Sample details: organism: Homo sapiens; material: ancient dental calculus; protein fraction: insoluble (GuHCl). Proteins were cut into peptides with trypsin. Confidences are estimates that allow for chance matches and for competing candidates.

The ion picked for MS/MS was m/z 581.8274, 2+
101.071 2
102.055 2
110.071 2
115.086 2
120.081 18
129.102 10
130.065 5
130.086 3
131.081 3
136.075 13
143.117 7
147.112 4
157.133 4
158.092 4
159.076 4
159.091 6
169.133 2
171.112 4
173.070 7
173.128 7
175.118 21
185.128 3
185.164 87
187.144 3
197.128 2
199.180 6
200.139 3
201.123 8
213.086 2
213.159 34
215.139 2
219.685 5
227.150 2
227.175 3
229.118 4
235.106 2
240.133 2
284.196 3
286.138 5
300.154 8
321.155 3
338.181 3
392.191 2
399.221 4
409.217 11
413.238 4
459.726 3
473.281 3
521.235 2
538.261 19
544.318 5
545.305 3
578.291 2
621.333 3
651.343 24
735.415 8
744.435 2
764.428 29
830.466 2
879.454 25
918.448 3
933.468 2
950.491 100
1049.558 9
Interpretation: LVADLIEAYR
Posterior probability: 0.99
Chemical formula: C53H87N13O16
Calculated monoisotopic mass: 1161.6394 Da
Mass error: +0.8 ppm
Explained intensity: 76%
Backbone bonds with an ion: 9 of 9
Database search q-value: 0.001
Neutral mass: 1161.640 Da
Fragment ions:
102.055  imm(E)
136.075  imm(Y)
143.117  internal-VA-CO
158.092  y1-NH3+
171.112  internal-VA
175.118  y1+
185.164  a2+
199.180  internal-LI-CO
201.123  internal-DL-CO
213.159  b2+
227.175  internal-LI
229.118  internal-DL
235.106  internal-AY
284.196  b3+
286.138  internal-VAD
300.154  internal-ADL
321.155  y2-NH3+
338.181  y2+
392.191  y3-NH3+
399.221  b4+
409.217  y3+
413.238  internal-ADLI
521.235  y4-NH3+
538.261  y4+
651.343  y5+
764.428  y6+
879.454  y7+
933.468  y8-NH3+
950.491  y8+
1049.558  y9+